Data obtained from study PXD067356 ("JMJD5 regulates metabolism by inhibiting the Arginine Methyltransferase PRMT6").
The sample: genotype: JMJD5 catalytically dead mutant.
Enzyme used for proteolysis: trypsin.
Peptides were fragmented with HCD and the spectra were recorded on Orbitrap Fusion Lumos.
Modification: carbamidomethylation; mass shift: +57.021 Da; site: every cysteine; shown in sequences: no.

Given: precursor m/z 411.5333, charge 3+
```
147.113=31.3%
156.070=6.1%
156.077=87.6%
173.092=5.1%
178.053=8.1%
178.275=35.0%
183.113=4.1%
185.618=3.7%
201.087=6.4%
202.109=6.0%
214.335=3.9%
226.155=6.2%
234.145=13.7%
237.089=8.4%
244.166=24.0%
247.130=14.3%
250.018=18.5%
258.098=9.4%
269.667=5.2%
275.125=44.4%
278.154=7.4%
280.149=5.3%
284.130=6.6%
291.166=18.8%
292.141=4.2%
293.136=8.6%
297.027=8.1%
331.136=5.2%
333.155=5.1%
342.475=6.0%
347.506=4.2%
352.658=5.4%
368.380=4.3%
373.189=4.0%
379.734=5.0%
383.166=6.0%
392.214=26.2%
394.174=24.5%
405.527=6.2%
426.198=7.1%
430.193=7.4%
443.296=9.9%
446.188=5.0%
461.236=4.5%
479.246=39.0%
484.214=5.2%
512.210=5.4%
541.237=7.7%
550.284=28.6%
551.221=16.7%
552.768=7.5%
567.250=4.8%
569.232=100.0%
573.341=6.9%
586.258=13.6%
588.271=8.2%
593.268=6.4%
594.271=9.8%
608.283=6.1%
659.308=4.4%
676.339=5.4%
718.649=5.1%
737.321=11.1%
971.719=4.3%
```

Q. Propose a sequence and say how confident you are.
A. QDREGPASTGSK
Conf.: 0.99
Other possibilities: -

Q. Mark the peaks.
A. b5-NH3 (569.232), y5 (479.246), y1 (147.113), y6 (550.284), y4 (392.214), y3 (291.166), y2 (234.145), b5 (586.258), b7-NH3 (737.321), y11²⁺ (552.768), parent-H2O³⁺ (405.527), b3-NH3 (383.166), b4-NH3 (512.210), b6-H2O²⁺ (333.155), y5-H2O (461.236)